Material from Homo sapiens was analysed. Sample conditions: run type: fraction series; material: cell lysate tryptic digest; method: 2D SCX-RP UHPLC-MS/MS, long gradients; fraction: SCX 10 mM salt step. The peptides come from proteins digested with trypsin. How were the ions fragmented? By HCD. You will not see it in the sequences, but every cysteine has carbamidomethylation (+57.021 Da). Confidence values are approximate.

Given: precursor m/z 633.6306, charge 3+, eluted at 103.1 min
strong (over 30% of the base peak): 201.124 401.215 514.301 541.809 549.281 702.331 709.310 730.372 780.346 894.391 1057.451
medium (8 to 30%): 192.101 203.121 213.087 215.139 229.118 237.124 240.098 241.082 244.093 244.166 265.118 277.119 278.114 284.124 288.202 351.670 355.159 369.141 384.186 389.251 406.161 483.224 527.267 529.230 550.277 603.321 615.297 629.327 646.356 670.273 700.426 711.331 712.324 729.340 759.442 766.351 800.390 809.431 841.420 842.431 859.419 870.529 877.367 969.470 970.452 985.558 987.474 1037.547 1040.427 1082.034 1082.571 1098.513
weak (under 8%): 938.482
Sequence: LSLDGQ[Deamidated]NIYNACCTLR (confidence 85%); or LSLDGQN[Deamidated]IYNACCTLR (confidence 10%)
These differ only in where the modification sits.
Modified residues: deamidation on Q6
Assigned peaks for the leading candidate: b2+ (201.124), int. TL (215.139), int. LD (229.118), int. Q[Deamidated]N (244.093), int. YN (278.114), y2+ (288.202), y5++ (355.159), y3+ (389.251), y8++ (529.230), y4+ (549.281), b6+ (615.297), y5+ (709.310), b7-H2O+ (711.331), b7+ (729.340), y6+ (780.346), b8+ (842.431), y7-NH3+ (877.367), y7+ (894.391), b9-H2O+ (987.474), y8-NH3+ (1040.427), y8+ (1057.451)